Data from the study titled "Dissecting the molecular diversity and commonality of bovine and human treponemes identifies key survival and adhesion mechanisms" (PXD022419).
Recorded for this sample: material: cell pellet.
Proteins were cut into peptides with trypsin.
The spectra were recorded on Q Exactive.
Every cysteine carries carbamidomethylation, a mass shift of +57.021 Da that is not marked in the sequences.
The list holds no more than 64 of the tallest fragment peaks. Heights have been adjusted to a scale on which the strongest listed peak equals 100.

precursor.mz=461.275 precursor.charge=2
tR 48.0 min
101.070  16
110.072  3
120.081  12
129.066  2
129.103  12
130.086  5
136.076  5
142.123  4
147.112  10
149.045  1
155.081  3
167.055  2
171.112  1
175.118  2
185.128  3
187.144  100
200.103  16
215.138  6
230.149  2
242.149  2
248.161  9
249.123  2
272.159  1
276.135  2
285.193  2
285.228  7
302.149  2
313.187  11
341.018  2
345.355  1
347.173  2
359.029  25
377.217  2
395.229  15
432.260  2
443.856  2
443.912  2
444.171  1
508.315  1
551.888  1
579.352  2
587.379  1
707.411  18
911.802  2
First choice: TLGAALFTK 99%
Backbone bonds with an ion: 7 of 8; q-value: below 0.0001; Measured neutral mass: 920.535 Da
Matched peaks:
mz,ion
101.070,int(GA-CO)
120.081,Imm-F
129.066,int(GA)
129.103,y1-H2O
130.086,y1-NH3
147.112,y1
171.112,int(LG)
185.128,int(AL)
187.144,a2
200.103,int(GAA)
215.138,b2
230.149,y2-H2O
242.149,int(LGA)
248.161,y2
249.123,int(FT)
272.159,b3
313.187,int(LGAA)
377.217,y3-H2O
395.229,y3
508.315,y4
579.352,y5
707.411,y7